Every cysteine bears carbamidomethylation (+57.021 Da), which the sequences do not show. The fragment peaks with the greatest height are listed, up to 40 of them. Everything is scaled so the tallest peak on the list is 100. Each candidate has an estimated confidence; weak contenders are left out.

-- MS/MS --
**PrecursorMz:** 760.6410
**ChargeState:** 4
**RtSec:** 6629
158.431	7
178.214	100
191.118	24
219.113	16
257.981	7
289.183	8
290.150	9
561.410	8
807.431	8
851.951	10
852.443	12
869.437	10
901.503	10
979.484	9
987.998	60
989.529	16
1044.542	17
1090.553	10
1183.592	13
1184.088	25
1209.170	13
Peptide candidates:
#1 AFAASLLDYIGSQAQYLHTFMAITHAAK (90%)
Mods: none; Elemental formula: C140H211N35O39S; Monoisotopic mass: 3038.5324 Da; Precursor error: +0.8 ppm; Intensity explained: 57%; Bond coverage: 9 of 27; Protein match: DnaJ homolog subfamily C member 13 (DNAJC13, O75165); Location: 1709-1736; Residues whose order the peaks leave open: A1-F2, A4-L7, D8-Y9, G11-Q13, A14-H18, F20-H25, A26-K28
Assignments:
* 987.998 = y18++
* 1184.088 = y21++ M+1
* 191.118 = a2
* 1044.542 = y19++
* 989.529 = y9
* 219.113 = b2
* 1183.592 = y21++
* 1090.553 = y10
* 851.951 = y15++
* 979.484 = y18-NH3++
* 290.150 = b3
* 807.431 = y14-H2O++
* 289.183 = y3

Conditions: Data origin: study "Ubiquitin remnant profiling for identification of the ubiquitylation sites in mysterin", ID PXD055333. Sample organism: Homo sapiens. The protein sample was treated with trypsin for digestion. Instrument used: Orbitrap Fusion Lumos. Fragmentation used: HCD.